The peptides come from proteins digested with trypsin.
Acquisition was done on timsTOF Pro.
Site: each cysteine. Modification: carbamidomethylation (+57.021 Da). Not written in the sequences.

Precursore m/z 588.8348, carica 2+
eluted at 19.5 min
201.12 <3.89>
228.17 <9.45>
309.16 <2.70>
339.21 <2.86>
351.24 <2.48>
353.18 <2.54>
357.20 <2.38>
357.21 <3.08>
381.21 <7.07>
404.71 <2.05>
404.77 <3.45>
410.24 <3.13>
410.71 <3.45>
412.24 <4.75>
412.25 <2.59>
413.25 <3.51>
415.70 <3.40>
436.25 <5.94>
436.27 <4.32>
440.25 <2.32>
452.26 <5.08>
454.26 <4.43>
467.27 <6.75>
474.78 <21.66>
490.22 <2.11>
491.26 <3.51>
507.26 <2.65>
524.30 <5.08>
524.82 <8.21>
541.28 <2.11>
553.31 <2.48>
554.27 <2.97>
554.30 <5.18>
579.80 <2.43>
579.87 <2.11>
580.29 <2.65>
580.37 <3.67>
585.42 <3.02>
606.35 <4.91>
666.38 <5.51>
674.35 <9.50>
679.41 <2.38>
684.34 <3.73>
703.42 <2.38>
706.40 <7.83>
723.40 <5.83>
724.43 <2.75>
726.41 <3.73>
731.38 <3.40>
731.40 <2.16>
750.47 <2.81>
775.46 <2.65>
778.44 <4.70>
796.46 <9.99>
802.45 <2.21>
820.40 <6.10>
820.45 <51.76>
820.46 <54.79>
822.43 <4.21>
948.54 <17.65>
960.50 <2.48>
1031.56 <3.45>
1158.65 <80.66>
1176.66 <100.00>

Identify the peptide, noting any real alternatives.
EVKPGLTAYAK - 99%

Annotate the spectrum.
- b3-H2O, 339.21
- b3, 357.21
- y3, 381.21
- b4-H2O, 436.25
- y4, 452.26
- b4, 454.26
- y9²⁺, 474.78
- b10-NH3²⁺, 507.26
- y10²⁺, 524.30
- y5, 553.31
- b6-H2O, 606.35
- y6, 666.38
- y7, 723.40
- b8-H2O, 778.44
- b8, 796.46
- y8-H2O, 802.45
- y8, 820.46
- y9, 948.54
- precursor, 1176.66